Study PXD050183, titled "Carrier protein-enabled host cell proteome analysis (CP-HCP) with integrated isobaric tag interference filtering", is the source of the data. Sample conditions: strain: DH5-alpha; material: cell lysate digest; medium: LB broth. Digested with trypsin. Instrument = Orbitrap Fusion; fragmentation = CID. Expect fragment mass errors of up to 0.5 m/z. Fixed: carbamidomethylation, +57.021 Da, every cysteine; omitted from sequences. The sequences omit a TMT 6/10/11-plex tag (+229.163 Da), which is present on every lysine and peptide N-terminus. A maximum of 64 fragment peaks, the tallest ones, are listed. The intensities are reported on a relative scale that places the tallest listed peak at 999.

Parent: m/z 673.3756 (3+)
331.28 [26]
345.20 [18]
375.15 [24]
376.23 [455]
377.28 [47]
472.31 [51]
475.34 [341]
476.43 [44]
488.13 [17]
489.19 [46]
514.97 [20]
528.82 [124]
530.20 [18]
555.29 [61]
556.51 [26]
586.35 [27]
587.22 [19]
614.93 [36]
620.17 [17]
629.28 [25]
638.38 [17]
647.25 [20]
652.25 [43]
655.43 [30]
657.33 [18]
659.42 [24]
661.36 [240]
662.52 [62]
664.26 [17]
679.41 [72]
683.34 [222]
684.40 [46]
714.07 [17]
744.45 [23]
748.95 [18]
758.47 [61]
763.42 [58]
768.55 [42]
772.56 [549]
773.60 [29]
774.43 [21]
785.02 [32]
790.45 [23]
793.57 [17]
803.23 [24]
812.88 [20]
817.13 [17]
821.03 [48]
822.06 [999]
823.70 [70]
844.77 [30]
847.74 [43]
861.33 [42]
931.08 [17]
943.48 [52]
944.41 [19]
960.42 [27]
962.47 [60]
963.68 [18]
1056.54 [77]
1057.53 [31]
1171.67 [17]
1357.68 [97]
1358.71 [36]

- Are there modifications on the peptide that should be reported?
  No, none.

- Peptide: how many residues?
  13 residues.

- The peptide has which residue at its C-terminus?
  It is lysine (K).

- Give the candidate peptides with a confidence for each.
  DPIQPYIDGEWVK, firm

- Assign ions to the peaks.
  331.28 is y3(2+); 345.20 is b1; 376.23 is y1; 377.28 is y1 M+1; 472.31 is b6(2+); 475.34 is y2; 476.43 is y2 M+1; 528.82 is b7(2+); 555.29 is b3; 586.35 is b8(2+); 614.93 is b9(2+); 661.36 is y3; 662.52 is y3 M+1; 679.41 is b10(2+); 683.34 is b4; 684.40 is b4 M+1; 772.56 is b11(2+); 790.45 is y4; 812.88 is b12-H2O(2+); 822.06 is b12(2+); 943.48 is b6; 944.41 is b6 M+1; 962.47 is y6; 1056.54 is b7; 1171.67 is b8; 1357.68 is b10; 1358.71 is b10 M+1